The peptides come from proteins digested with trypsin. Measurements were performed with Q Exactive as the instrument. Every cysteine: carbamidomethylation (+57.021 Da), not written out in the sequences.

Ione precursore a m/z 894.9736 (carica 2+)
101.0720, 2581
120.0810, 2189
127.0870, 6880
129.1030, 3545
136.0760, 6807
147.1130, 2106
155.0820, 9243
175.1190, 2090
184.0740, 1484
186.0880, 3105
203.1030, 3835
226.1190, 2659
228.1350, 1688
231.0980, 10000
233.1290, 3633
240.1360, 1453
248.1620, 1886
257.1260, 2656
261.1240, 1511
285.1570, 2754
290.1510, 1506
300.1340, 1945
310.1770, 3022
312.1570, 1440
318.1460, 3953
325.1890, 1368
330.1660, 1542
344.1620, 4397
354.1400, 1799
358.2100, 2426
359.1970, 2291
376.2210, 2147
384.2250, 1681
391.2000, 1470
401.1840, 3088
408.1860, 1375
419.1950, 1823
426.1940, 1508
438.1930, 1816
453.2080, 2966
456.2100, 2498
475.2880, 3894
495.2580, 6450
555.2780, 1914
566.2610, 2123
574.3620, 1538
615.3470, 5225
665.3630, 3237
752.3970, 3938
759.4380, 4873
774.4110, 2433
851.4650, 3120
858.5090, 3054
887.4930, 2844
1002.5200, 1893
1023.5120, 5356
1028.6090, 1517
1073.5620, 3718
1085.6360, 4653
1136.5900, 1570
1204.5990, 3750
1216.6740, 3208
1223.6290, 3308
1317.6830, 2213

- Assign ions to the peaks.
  {"101.0720": "immonium Q", "129.1030": "y1-H2O", "147.1130": "y1", "203.1030": "a2", "228.1350": "internal-GGI", "231.0980": "b2", "248.1620": "y2", "285.1570": "internal-VGQ", "312.1570": "b3-H2O", "330.1660": "b3", "358.2100": "y3-H2O", "359.1970": "y3-NH3", "376.2210": "y3", "384.2250": "internal-VGQV", "456.2100": "b5-H2O", "475.2880": "y4", "555.2780": "b6-H2O", "574.3620": "y5", "759.4380": "y7", "858.5090": "y8", "1028.6090": "y10", "1085.6360": "y11", "1216.6740": "y12"}

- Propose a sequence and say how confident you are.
  1. TEVGSVMGGIVGQVVQTK 0.90

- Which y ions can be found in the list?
  y1, y2, y3, y4, y5, y7, y8, y10, y11 and y12.